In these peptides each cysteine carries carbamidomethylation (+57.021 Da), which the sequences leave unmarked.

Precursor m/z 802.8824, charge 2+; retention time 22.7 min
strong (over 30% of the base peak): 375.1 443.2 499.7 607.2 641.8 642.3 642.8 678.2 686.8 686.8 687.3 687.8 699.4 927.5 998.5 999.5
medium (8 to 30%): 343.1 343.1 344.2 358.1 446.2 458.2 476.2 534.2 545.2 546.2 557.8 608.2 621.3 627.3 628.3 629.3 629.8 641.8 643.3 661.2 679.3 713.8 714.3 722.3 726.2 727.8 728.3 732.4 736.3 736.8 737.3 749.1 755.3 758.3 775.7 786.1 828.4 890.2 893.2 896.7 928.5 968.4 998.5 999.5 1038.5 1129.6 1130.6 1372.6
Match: TK[+114.0429]VGQAEVAMQDVD
Confidence: near certain, 99%
Monoisotopic mass: 1603.7512 Da; Cleavages seen: 10 of 13; From protein: 60S large subunit ribosomal protein uL24 (A0A7L5NT22); Measured neutral mass: 1603.750 Da; Order not fixed by the main ion series: T1-K2, G4-Q5, V13-D14
Ion assignments: 344.2 [b2]; 443.2 [b3]; 458.2 [y4-H2O]; 476.2 [y4]; 499.7 [b9(2+)]; 607.2 [y5]; 628.3 [b5]; 629.3 [b11(2+)]; 661.2 [y6-NH3]; 678.2 [y6]; 679.3 [y6 M+1]; 686.8 [b12(2+)]; 699.4 [b6]; 828.4 [b7]; 927.5 [b8]; 928.5 [b8 M+1]; 998.5 [b9]; 1129.6 [b10]; 1372.6 [b12]

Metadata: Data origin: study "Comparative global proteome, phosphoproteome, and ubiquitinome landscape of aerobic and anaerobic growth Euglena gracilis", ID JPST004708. Source organism: Euglena gracilis. Recorded for this sample: strain: NIES-48; material: cells; treatment: aerobic; medium: nitrogen-free modified Cramer-Myers medium pH 3.5; extract: K-epsilon-GG ubiquitin remnant peptide enrichment; method: timsTOF HT, 60 min gradient, DDA. Proteins were cut into peptides with trypsin. Fragment m/z values are accurate only to about 0.5.